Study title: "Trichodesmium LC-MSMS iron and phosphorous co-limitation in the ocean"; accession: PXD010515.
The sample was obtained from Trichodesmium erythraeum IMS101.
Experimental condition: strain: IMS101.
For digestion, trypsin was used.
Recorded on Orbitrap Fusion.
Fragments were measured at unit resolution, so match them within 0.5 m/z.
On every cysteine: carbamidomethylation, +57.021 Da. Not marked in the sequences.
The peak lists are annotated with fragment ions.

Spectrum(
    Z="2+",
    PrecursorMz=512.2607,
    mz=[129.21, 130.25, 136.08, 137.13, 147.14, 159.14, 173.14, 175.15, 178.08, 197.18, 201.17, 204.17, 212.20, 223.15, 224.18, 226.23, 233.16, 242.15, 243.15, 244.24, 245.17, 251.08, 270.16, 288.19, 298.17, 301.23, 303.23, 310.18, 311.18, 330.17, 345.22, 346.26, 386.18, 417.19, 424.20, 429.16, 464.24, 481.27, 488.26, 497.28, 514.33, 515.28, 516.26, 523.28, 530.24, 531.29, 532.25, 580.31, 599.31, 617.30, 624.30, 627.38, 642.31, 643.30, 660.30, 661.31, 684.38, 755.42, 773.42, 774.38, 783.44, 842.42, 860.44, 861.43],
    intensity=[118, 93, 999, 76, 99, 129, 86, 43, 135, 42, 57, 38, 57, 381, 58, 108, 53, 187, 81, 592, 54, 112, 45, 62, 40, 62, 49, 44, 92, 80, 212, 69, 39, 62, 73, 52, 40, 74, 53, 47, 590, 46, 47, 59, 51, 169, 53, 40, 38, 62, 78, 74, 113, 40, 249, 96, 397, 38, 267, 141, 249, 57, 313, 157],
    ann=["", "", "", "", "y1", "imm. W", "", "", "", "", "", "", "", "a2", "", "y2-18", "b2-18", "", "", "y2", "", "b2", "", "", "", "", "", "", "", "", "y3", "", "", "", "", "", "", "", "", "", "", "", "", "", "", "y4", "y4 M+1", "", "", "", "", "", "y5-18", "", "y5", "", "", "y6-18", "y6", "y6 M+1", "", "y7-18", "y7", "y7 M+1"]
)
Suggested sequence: YSIEWTPK [confident, 99%]
Modifications: none | Matched intensity: 39% | Bond coverage: 7 of 7 | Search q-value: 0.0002 | Species: Trichodesmium erythraeum | Neutral mass: 1022.507 Da | Order taken from the database: none